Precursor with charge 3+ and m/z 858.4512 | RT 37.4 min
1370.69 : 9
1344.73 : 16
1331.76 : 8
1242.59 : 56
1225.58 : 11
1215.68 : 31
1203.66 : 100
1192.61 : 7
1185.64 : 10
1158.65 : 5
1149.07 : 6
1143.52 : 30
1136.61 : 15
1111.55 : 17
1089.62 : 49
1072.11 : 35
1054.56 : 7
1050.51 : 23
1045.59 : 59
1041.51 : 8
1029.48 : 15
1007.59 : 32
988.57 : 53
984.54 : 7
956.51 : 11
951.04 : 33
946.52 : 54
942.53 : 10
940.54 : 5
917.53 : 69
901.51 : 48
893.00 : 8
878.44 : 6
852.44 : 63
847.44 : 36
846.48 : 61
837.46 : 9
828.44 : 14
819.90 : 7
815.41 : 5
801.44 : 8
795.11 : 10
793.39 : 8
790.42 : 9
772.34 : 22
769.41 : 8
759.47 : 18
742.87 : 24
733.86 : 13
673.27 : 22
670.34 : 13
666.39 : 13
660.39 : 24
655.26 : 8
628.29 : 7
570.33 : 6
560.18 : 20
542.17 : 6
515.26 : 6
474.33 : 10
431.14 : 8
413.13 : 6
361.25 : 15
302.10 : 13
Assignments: 361.25 y3 | 474.33 y4 | 660.39 y6 | 759.47 y7 | 917.53 y9 | 988.57 y10 | 1089.62 y11 | 1203.66 y12 | 1331.76 y13 | 666.39 y13 2+ | 837.46 y16 2+ | 901.51 y17 2+ | 951.04 y18 2+ | 1007.59 y19 2+ | 1072.11 y20 2+ | 302.10 b3 | 431.14 b4 | 560.18 b5 | 673.27 b6 | 772.34 b7 | 1029.48 b9 | 1143.52 b10 | 1242.59 b11 | 1370.69 b12 | 742.87 b13 2+ | 793.39 b14 2+ | 1050.51 b20 2+ | 1185.64 y12-H2O | 893.00 y17-NH3 2+ | 942.53 y18-NH3 2+ | 413.13 b4-H2O | 542.17 b5-H2O | 655.26 b6-H2O | 733.86 b13-H2O 2+ | 819.90 b15-H2O 2+ | 1041.51 b20-H2O 2+ | 1149.07 b22-NH3 2+ | 852.44 prec-H2O 3+
Ranking: {"GDEEELVKENVKNTAASVGEITLK": "99%"}
Molecular formula: C109H185N29O42; Monoisotopic mass: 2572.3232 Da

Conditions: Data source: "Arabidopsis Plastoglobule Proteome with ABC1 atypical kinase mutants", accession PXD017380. The analysed material came from Arabidopsis thaliana. Conditions of this sample: strain: Col-0; time: 2.5 weeks growth; medium: soil, 16 hour photoperiod. The proteins underwent trypsin digestion. The peptides were measured on Q Exactive.